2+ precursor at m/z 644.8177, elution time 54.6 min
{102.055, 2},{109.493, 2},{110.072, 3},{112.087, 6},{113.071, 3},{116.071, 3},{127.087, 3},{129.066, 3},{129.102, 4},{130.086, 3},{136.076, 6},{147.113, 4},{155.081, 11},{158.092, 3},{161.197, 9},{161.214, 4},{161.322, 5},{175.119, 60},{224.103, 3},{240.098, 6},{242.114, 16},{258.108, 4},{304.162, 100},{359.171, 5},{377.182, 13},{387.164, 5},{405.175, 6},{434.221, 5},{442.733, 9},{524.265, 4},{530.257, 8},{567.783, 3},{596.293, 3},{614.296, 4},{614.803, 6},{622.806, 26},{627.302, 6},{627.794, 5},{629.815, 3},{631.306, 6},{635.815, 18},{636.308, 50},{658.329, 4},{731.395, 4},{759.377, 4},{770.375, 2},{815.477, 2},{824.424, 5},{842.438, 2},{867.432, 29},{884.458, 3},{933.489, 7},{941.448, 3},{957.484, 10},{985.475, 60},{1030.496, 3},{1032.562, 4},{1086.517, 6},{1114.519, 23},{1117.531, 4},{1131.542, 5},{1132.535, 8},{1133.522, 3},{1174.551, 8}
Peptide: PGSYPRTPEER
Estimated probability: 99%
Molecular formula: C55H85N17O19
Calculated mass: 1287.6208 Da
Precursor error: +0.1 ppm
Matched intensity: 77%
Cleavages seen: 8 of 10
Cleavage: one end was not made by the enzyme
Identified fragments: {"y2": 304.162, "y1": 175.119, "b9": 985.475, "precursor-NH3++": 636.308, "y7-NH3": 867.432, "b10": 1114.519, "precursor-H2O++": 635.815, "b3": 242.114, "a4": 377.182, "b2": 155.081, "a9": 957.484, "y7++": 442.733, "y4": 530.257, "y10-NH3": 1174.551, "a10": 1086.517, "b4": 405.175, "imm(Y)": 136.076, "y5": 631.306, "imm(R-NH3)": 112.087, "b4-H2O": 387.164, "y7-NH3++": 434.221, "b6": 658.329, "y9-NH3": 1117.531, "b7": 759.377, "y8++": 524.265, "y8-NH3": 1030.496, "y10++": 596.293, "a2": 127.087, "b3-H2O": 224.103, "y9++": 567.783, "y7": 884.458, "y1-NH3": 158.092, "y6-NH3": 770.375, "imm(E)": 102.055}

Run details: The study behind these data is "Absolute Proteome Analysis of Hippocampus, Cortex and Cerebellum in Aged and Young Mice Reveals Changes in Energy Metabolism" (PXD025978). Organism of origin: Mus musculus. Recorded for this sample: strain: C57BL/10J; extract: SDS lysate, MED FASP LysC and trypsin digest. Digested with trypsin. Fragmentation: HCD; instrument: Q Exactive HF.